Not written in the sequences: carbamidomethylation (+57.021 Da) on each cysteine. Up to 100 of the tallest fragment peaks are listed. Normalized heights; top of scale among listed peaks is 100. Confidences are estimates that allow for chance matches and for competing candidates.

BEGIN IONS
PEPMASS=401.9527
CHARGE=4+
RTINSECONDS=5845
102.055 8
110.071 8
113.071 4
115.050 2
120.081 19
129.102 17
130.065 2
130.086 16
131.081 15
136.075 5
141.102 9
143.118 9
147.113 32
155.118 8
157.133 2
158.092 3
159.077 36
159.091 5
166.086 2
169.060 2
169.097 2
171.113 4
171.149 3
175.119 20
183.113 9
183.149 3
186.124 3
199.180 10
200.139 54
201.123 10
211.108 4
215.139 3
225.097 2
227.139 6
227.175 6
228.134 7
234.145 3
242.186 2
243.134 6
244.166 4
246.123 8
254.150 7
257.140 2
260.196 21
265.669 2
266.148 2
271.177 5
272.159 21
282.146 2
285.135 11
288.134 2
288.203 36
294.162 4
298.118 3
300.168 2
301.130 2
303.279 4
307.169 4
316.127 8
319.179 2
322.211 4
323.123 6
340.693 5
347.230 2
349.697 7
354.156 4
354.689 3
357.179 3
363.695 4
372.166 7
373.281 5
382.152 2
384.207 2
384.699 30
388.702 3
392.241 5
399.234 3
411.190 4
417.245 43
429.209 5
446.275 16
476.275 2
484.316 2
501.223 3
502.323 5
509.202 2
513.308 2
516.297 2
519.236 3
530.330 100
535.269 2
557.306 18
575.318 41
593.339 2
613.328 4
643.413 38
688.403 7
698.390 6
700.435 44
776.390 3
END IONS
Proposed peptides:
1. FHSFPNVYHELSK	0.90
PTMs: none
Chemical formula: C76H105N19O20
Calculated mass: 1603.7783 Da
Precursor error: +2.1 ppm
Share of listed intensity explained: 16%
Bonds covered: 9 of 12
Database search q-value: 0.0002
From protein: Lysophospholipase-like protein 1 (LYPLAL1, Q5VWZ2)
Position in protein: 203-215
Taxon: Homo sapiens
Precursor neutral mass: 1603.782 Da
Order not fixed by the main ion series: F1-H2, P5-V7
Assigned peaks: y1+ at 147.11, imm F at 120.08, y1-H2O+ at 129.10, y1-NH3+ at 130.09, b2+ at 285.14, imm E at 102.06, imm H at 110.07, b3+ at 372.17, imm Y at 136.08, b3-H2O+ at 354.16, y5+ at 613.33, y5++ at 307.17, b4-H2O+ at 501.22, y6++ at 388.70, y6+ at 776.39, b4+ at 519.24, y2+ at 234.15, a2+ at 257.14, y9-NH3++ at 535.27, y4+ at 476.28, y3+ at 347.23

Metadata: Source species: Homo sapiens. Experimental condition: material: brain tissue; clinical group: idiopathic Parkinson's disease. For digestion, trypsin was used. Setup: Q Exactive HF, HCD.